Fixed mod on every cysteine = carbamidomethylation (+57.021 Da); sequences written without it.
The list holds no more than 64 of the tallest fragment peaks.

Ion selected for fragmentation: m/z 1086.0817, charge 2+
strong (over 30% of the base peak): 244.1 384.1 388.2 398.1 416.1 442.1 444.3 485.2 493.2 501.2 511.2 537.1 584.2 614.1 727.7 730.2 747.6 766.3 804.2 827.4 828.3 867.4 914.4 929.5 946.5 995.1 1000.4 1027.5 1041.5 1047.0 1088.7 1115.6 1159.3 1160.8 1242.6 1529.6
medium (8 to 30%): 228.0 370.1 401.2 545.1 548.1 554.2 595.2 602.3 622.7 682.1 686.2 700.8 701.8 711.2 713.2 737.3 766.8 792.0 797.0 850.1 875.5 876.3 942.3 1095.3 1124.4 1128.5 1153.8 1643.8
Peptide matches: {"SSAGLIISEASQISPQGTSLPK": 0.99}
Molecular formula: C93H159N25O34
Theoretical neutral mass: 2170.1481 Da
Error: +0.3 ppm
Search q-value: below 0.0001
Order taken from the database: S1-L5, S8-A10, S11-Q12, S19-L20, P21-K22
Fragment annotation:
m/z 228.0: b3-H2O
m/z 244.1: y2
m/z 398.1: b5-H2O
m/z 416.1: b5
m/z 444.3: y4
m/z 501.2: a6
m/z 511.2: b6-H2O
m/z 545.1: y5
m/z 602.3: y6
m/z 711.2: b8-H2O
m/z 730.2: y7
m/z 827.4: y8
m/z 914.4: y9
m/z 929.5: b10
m/z 1027.5: y10
m/z 1242.6: y12
m/z 1529.6: y15

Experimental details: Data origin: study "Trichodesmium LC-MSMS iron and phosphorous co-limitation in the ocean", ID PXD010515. Biological source: Trichodesmium erythraeum IMS101. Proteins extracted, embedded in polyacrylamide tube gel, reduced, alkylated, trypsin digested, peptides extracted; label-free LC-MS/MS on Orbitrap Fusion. Recorded for this sample: strain: IMS101. enzyme=trypsin. MS/MS acquired on Orbitrap Fusion. Low-resolution MS/MS; allow 0.5 m/z on fragment masses.